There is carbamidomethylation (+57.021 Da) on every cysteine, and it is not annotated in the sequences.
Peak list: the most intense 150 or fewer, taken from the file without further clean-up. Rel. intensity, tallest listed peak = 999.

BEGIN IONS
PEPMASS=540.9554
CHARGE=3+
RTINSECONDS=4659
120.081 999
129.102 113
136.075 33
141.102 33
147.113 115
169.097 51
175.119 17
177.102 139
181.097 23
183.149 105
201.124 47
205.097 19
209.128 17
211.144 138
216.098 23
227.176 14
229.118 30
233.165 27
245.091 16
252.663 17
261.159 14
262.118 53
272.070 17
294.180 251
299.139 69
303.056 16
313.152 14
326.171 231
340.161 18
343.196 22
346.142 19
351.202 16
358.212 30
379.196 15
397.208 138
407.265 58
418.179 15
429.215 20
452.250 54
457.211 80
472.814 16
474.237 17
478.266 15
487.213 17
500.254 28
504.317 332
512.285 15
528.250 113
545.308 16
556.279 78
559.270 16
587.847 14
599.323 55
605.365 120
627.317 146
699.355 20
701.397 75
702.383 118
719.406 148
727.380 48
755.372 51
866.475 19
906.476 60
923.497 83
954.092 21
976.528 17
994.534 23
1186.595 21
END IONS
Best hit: APLDMVAGFNTPLFK, probability 0.99
Error: +3.8 ppm | Explained intensity: 89% | Backbone bonds with an ion: 12 of 14 | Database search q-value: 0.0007 | Observed mass: 1619.844 Da | Order not shown by the fragments: A1-P2, L3-D4
Fragment annotation: imm. F = 120.08, y1-18 = 129.10, a2 = 141.10, y1 = 147.11, b2 = 169.10, internal-GF-28 = 177.10, internal-PL-28 = 183.15, internal-LD-28 = 201.12, internal-GF = 205.10, internal-PL = 211.14, internal-NT = 216.10, internal-LD = 229.12, internal-LF-28 = 233.17, y4(2+) = 252.66, internal-LF = 261.16, internal-FN = 262.12, y2 = 294.18, internal-NTP = 313.15, internal-PLD = 326.17, internal-DMV = 346.14, y6-18(2+) = 351.20, internal-PLF = 358.21, b4-18 = 379.20, b4 = 397.21, y3 = 407.27, internal-PLDM = 457.21, a5 = 500.25, y4 = 504.32, b5 = 528.25, internal-PLDMV = 556.28, a6 = 599.32, y5 = 605.37, b6 = 627.32, y6-18 = 701.40, y6-17 = 702.38, y6 = 719.41, a8 = 727.38, b8 = 755.37, y7 = 866.48, y8-17 = 906.48, y8 = 923.50, y9-18 = 976.53, y9 = 994.53

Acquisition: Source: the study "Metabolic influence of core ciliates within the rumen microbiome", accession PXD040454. Sample species: Capra hircus. Sample conditions: material: rumen fluid. The proteins were cleaved with trypsin. Acquisition instrument: Q Exactive HF.